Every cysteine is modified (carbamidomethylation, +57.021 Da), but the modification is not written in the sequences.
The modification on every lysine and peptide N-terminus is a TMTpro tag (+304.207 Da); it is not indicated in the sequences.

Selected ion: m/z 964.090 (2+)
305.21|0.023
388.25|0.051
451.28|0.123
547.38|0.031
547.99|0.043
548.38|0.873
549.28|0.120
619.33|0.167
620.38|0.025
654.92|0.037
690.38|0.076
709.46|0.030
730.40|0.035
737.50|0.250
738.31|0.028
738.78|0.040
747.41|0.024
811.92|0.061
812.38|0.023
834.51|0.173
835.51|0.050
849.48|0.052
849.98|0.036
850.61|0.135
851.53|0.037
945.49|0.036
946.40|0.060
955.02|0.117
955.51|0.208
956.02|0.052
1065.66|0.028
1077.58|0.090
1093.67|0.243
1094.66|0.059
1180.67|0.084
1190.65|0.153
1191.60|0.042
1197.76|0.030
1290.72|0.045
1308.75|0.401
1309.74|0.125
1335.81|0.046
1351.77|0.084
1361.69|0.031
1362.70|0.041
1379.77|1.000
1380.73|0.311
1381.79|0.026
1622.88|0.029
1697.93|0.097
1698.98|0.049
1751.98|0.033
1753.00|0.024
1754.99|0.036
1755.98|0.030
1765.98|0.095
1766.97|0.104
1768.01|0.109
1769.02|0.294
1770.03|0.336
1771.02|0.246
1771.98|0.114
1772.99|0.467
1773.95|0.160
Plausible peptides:
* KLNESQAPK - 99%
PTMs: only the fixed ones; Chemical formula: C67[13C]21H150N16[15N]6O24; Theoretical neutral mass: 1926.1720 Da; Matched intensity: 63%; Cleavages seen: 7 of 8; Taxon: Staphylococcus aureus; Measured neutral mass: 1926.165 Da
Matched peaks: 451.28: y1 | 547.38: b4^2+ | 548.38: y2 | 549.28: y2 13C | 619.33: y3 | 620.38: y3 13C | 654.92: b6^2+ | 690.38: b7^2+ | 709.46: a1 | 730.40: y4-NH3 | 737.50: b1 | 738.31: b1 13C | 747.41: y4 | 834.51: y5 | 835.51: y5 13C | 850.61: b2 | 851.53: b2 13C | 945.49: y6-H2O | 955.02: parent-H2O^2+ | 1065.66: a4 | 1077.58: y7 | 1093.67: b4 | 1094.66: b4 13C | 1180.67: b5 | 1190.65: y8 | 1191.60: y8 13C | 1290.72: b6-H2O | 1308.75: b6 | 1309.74: b6 13C | 1351.77: a7 | 1361.69: b7-H2O | 1362.70: b7-NH3 | 1379.77: b7 | 1380.73: b7 13C

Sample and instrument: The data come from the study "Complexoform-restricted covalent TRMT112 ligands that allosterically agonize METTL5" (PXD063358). Organism(s): Homo sapiens. Peptides were generated by digestion with trypsin. These are CID spectra. MS2 resolution: low (0.5 m/z tolerance).